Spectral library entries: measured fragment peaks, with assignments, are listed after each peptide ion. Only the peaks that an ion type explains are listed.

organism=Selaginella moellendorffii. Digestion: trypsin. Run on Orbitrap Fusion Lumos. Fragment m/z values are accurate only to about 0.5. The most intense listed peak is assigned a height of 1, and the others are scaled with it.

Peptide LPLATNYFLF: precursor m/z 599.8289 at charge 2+
"279.19","0.08" [y2] "426.34","0.04" [y3] "496.24","0.04" [b5] "590.78","0.16" [precursor-18(2+)] "703.46","0.03" [y5] "773.54","0.14" [b7] "774.52","0.06" [b7 13C] "903.68","0.03" [b8-17]
"920.66","0.38" [b8] "921.69","0.19" [b8 13C] "1015.52","0.03" [b9-18] "1033.78","1.00" [b9] "1034.79","0.55" [b9 13C]
Match probability: 99%